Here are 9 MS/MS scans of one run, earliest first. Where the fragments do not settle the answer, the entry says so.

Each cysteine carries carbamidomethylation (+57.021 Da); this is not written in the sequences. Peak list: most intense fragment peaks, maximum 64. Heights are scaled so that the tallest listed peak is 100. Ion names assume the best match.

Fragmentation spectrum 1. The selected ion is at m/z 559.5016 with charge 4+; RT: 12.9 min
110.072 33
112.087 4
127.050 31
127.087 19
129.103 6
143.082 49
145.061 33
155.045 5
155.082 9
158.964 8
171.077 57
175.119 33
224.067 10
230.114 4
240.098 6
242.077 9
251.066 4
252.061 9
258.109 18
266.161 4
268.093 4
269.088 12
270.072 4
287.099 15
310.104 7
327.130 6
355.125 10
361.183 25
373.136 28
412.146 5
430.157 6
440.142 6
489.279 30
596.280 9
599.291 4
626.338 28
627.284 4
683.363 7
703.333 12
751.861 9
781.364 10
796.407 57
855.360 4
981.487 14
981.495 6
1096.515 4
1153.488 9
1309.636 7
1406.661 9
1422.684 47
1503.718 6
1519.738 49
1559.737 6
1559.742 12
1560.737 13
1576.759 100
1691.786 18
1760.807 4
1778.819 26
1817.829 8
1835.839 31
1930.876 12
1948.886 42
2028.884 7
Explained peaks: {"110.07": "imm(H)", "112.09": "imm(R-NH3)", "127.09": "int(GP-CO)", "143.08": "int(P(ox)G-CO)", "145.06": "a2", "155.05": "b2-H2O", "155.08": "int(GP)", "171.08": "int(P(ox)G)", "175.12": "y1", "240.10": "int(P(ox)GS-H2O)", "258.11": "int(P(ox)GS)", "266.16": "int(HK)", "269.09": "b3-H2O", "270.07": "b3-NH3", "287.10": "b3", "361.18": "y3", "373.14": "int(P(ox)GSD)", "430.16": "int(P(ox)GSDG)", "440.14": "b5-NH3", "489.28": "y4", "596.28": "int(PP(ox)GRDG)", "626.34": "y5", "627.28": "int(P(ox)GRDGQ)", "683.36": "y6", "703.33": "y13-NH3++", "751.86": "y14-NH3++", "796.41": "y7", "981.49": "y9", "1096.52": "y10", "1309.64": "y12", "1422.68": "y13", "1519.74": "y14", "1559.74": "y15-NH3", "1576.76": "y15", "1691.79": "y16", "1760.81": "y17-H2O", "1778.82": "y17", "1817.83": "y18-H2O", "1835.84": "y18", "1930.88": "y19-H2O", "1948.89": "y19"}
Proposed peptide: DGNP(ox)GSDGPP(ox)GRDGQP(ox)GHKGER [moderate]

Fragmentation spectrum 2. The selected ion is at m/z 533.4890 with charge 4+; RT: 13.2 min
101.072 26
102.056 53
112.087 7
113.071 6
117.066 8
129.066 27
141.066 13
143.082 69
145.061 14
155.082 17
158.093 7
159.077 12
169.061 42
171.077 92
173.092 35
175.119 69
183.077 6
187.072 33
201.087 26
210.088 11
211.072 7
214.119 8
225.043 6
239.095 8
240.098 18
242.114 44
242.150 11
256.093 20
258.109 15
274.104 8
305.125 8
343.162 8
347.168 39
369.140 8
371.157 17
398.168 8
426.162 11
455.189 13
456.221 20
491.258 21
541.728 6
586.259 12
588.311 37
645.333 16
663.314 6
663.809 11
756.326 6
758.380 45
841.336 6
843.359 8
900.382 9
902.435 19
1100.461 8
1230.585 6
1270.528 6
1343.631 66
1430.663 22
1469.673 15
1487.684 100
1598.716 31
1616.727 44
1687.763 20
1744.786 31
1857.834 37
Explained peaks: {"101.07": "int(GA-CO)", "102.06": "a1", "112.09": "imm(R-NH3)", "117.07": "int(GS-CO)", "129.07": "int(GA)", "143.08": "int(P(ox)G-CO)", "145.06": "int(GS)", "158.09": "y1-NH3", "159.08": "a2", "169.06": "b2-H2O", "171.08": "int(P(ox)G)", "173.09": "int(SP(ox)-CO)", "175.12": "y1", "183.08": "int(SP(ox)-H2O)", "187.07": "b2", "201.09": "int(SP(ox))", "240.10": "int(GSP(ox)-H2O)", "242.11": "int(P(ox)GA)", "242.15": "int(P(ox)K)", "256.09": "b3-H2O", "258.11": "int(GSP(ox))", "274.10": "b3", "347.17": "y3", "369.14": "b4-H2O", "371.16": "int(P(ox)GAE)", "426.16": "b5-H2O", "586.26": "int(P(ox)GRDGS)", "588.31": "y5", "645.33": "y6", "663.31": "y13-H2O++", "663.81": "y13-NH3++", "758.38": "y7", "902.44": "y9", "1230.59": "y12", "1343.63": "y13", "1430.66": "y14", "1469.67": "y15-H2O", "1487.68": "y15", "1598.72": "y16-H2O", "1616.73": "y16", "1687.76": "y17", "1744.79": "y18", "1857.83": "y19"}
Proposed peptide: EGSP(ox)GAEGSP(ox)GRDGSP(ox)GP(ox)KGDR [moderate]

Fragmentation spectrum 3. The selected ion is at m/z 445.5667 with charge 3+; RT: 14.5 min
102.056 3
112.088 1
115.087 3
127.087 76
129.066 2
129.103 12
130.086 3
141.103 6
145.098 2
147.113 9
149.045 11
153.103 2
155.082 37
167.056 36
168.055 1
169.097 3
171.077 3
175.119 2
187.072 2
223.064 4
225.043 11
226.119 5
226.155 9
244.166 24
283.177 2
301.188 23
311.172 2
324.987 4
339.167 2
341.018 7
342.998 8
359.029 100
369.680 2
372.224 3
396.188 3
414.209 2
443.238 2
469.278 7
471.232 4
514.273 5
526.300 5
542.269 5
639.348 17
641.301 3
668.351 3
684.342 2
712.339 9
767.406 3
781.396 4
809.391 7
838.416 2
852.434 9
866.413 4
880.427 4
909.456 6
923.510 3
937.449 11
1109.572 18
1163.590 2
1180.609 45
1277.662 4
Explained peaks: {"102.06": "imm(E)", "112.09": "imm(R-NH3)", "127.09": "a2", "129.07": "int(AG)", "129.10": "y1-H2O", "130.09": "y1-NH3", "141.10": "int(PA-CO)", "147.11": "y1", "155.08": "b2", "169.10": "int(PA)", "171.08": "int(P(ox)G)", "187.07": "int(GE)", "226.12": "b3", "226.16": "y2-H2O", "244.17": "y2", "283.18": "y3-H2O", "301.19": "y3", "339.17": "int(AP(ox)GP)", "372.22": "y4", "396.19": "int(P(ox)GPAG)", "414.21": "int(AGER)", "469.28": "y5", "526.30": "y6", "639.35": "y7", "767.41": "y9", "781.40": "a9", "809.39": "b9", "838.42": "a10", "866.41": "b10", "923.51": "y10", "1109.57": "y12", "1163.59": "y13-NH3", "1180.61": "y13", "1277.66": "y14"}
Proposed peptide: GPAGERGAP(ox)GPAGPK [moderate]

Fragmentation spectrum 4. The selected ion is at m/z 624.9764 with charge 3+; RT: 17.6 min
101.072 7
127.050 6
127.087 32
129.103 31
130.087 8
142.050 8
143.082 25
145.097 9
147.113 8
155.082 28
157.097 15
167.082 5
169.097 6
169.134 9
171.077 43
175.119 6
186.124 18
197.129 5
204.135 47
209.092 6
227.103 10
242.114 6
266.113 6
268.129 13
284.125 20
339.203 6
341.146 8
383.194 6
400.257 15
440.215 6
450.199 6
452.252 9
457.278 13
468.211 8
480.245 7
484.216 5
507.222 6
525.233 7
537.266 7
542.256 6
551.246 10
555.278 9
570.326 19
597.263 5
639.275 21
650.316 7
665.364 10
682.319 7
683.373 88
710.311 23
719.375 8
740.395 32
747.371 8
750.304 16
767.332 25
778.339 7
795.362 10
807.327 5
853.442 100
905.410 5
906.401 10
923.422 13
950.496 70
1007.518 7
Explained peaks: {"127.09": "int(GP-CO)", "129.10": "a2", "130.09": "y1-NH3", "143.08": "int(GP(ox)-CO)", "147.11": "y1", "155.08": "int(GP)", "157.10": "b2", "169.13": "int(PV-CO)", "171.08": "int(GP(ox))", "186.12": "y2-H2O", "197.13": "int(PV)", "204.14": "y2", "227.10": "int(P(ox)P(ox))", "242.11": "int(GPS)", "268.13": "int(P(ox)GP)", "284.13": "int(GP(ox)P(ox))", "341.15": "int(GP(ox)P(ox)G)", "383.19": "b4", "400.26": "y4", "440.22": "b5", "457.28": "y5", "468.21": "int(P(ox)P(ox)GPS)", "480.25": "int(P(ox)P(ox)GPV)", "484.22": "int(PSGNAG)", "525.23": "int(P(ox)P(ox)GPSG)", "537.27": "b6", "551.25": "int(PP(ox)GP(ox)P(ox)G)", "570.33": "y6", "683.37": "y7", "740.40": "y8", "778.34": "b9-NH3", "795.36": "b9", "853.44": "y9", "905.41": "b11-H2O", "906.40": "b11-NH3", "923.42": "b11", "950.50": "y10", "1007.52": "y11"}
Proposed peptide: VGP(ox)P(ox)GPSGNAGPP(ox)GP(ox)P(ox)GPVGK [moderate] or VGPP(ox)GP(ox)SGNAGPP(ox)GP(ox)P(ox)GPVGK [very low]
Same sequence; the site is what is uncertain.

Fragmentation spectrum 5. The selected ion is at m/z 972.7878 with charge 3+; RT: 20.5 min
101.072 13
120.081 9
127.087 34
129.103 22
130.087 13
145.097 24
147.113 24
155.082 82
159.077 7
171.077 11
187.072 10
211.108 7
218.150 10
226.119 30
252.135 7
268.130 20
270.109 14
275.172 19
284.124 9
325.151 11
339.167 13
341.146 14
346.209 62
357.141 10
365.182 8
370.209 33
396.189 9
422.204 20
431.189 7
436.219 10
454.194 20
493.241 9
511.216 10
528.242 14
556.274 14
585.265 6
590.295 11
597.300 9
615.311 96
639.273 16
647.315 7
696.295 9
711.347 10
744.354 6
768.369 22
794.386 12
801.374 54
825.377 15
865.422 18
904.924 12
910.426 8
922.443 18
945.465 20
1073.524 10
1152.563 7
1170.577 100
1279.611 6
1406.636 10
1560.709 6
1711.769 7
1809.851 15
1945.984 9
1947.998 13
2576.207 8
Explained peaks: nothing assigned
Proposed peptide: no reliable match

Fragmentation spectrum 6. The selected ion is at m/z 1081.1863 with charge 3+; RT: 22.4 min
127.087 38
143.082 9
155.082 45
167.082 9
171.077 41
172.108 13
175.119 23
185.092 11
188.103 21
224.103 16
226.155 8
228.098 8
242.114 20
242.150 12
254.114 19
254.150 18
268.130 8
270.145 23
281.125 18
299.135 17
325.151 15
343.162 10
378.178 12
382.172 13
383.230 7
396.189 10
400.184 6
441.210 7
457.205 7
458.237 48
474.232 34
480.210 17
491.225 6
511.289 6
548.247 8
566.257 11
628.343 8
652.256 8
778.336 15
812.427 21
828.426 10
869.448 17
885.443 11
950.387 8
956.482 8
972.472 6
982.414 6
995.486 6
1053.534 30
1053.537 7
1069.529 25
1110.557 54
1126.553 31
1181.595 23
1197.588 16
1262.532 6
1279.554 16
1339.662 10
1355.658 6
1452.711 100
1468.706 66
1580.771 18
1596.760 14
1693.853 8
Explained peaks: {"127.09": "a2", "143.08": "int(P(ox)G-CO)", "155.08": "b2", "167.08": "int(PS-H2O)", "171.08": "int(P(ox)G)", "175.12": "y1", "185.09": "int(PS)", "224.10": "b3-H2O", "242.11": "b3", "242.15": "int(LGA)", "268.13": "int(GPP(ox))", "270.15": "int(P(ox)GV)", "281.13": "b4-H2O", "299.14": "b4", "325.15": "int(GPP(ox)G)", "343.16": "int(AP(ox)GT)", "378.18": "b5-H2O", "383.23": "int(P(ox)GVL)", "396.19": "b5", "400.18": "int(P(ox)GTAG)", "441.21": "y4-NH3", "458.24": "y4", "491.23": "b6-H2O", "511.29": "int(P(ox)GVLGA)", "548.25": "b7-H2O", "566.26": "b7", "628.34": "y6", "812.43": "y8", "869.45": "y9", "956.48": "y10", "1053.53": "y11", "1110.56": "y12", "1181.60": "y13", "1262.53": "b14-NH3", "1279.55": "b14", "1339.66": "y15", "1452.71": "y16", "1580.77": "y18", "1693.85": "y19"}
Proposed peptide: GPSGPP(ox)GP(ox)DGNKGEP(ox)GVLGAP(ox)GTAGPSGPSGLPGER [moderate]

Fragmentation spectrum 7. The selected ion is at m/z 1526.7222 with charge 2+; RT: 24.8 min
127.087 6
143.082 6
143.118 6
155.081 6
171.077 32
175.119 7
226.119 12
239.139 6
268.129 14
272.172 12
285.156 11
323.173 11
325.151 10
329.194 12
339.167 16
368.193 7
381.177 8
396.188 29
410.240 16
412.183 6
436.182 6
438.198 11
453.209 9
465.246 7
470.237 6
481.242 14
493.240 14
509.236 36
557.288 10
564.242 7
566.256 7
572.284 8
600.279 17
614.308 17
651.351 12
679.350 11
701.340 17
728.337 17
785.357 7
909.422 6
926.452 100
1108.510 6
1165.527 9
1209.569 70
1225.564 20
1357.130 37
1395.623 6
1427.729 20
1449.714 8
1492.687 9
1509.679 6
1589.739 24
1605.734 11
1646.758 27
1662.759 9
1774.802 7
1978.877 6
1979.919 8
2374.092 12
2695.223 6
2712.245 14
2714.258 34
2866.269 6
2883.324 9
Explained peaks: {"127.09": "int(GP-CO)", "143.08": "int(P(ox)G-CO)", "143.12": "a2", "155.08": "int(GP)", "171.08": "int(P(ox)G)", "175.12": "y1", "226.12": "int(PQ)", "268.13": "int(P(ox)GP)", "272.17": "y2", "323.17": "b4-H2O", "325.15": "int(GPP(ox)G)", "329.19": "y3", "339.17": "int(PP(ox)GA)", "381.18": "int(P(ox)GPP(ox))", "396.19": "int(P(ox)GPQ)", "412.18": "int(P(ox)GAP(ox)G)", "438.20": "int(P(ox)GPP(ox)G)", "453.21": "int(P(ox)GPQG)", "509.24": "int(P(ox)GPP(ox)GA)", "557.29": "y5", "600.28": "int(P(ox)GPQGF)", "614.31": "y6", "701.34": "y7", "909.42": "y10-NH3", "926.45": "y10", "1209.57": "y13", "1395.62": "y15", "1492.69": "y16", "1589.74": "y17", "1646.76": "y18", "1979.92": "b22-H2O", "2374.09": "y25", "2695.22": "y29-NH3", "2712.25": "y29"}
Proposed peptide: GLP(ox)GPP(ox)GAP(ox)GPQGFQGPPGEPGEPGASGPMGPR [moderate] or GLP(ox)GP(ox)PGAP(ox)GPQGFQGPPGEPGEPGASGPMGPR [very low]
Same sequence; the site is what is uncertain.

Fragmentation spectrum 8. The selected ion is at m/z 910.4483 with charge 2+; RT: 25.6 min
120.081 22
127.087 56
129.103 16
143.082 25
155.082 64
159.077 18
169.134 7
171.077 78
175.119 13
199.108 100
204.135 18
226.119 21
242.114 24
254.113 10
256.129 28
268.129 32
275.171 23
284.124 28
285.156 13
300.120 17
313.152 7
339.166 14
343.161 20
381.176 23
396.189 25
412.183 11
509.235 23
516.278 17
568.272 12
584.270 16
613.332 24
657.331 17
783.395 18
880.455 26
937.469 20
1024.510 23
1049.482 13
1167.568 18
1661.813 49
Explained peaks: {"129.10": "y1-H2O", "159.08": "b2", "204.14": "y2", "242.11": "int(GPS)", "254.11": "b3-H2O", "268.13": "int(P(ox)GP)", "275.17": "y3", "284.12": "int(GP(ox)P(ox))", "313.15": "int(P(ox)GAA)", "339.17": "int(PP(ox)GA)", "381.18": "int(P(ox)P(ox)GP)", "412.18": "int(P(ox)GPSG)", "509.24": "int(P(ox)GPP(ox)GA)", "516.28": "y6", "613.33": "y7", "783.40": "y9", "880.46": "y10", "937.47": "y11", "1024.51": "y12", "1661.81": "y19"}
Proposed peptide: TGP(ox)P(ox)GPSGISGPP(ox)GPP(ox)GAAGK [very low] or TGPP(ox)GP(ox)SGISGPP(ox)GPP(ox)GAAGK [very low]
Same sequence; the site is what is uncertain.

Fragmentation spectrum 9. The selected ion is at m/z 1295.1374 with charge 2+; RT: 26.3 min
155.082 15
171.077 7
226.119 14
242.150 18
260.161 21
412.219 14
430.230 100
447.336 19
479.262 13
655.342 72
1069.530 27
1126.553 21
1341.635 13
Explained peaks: {"155.08": "int(GP)", "171.08": "int(P(ox)G)", "226.12": "int(GPA)", "242.15": "y2-H2O", "260.16": "y2", "412.22": "y4-H2O", "430.23": "y4", "479.26": "int(PVGPAG)", "655.34": "y7", "1069.53": "y11", "1126.55": "y12", "1341.64": "y15"}
Proposed peptide: GSDGSVGPVGPAGPIGSAGPP(ox)GFPGAP(ox)GP(ox)K [very low]

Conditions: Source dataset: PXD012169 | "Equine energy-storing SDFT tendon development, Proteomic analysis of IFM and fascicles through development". The biological source of the sample is Equus caballus. Recorded for this sample: material: superficial digital flexor tendon fascicles; time: 1-2 years. enzyme=trypsin. The instrument used was Q Exactive.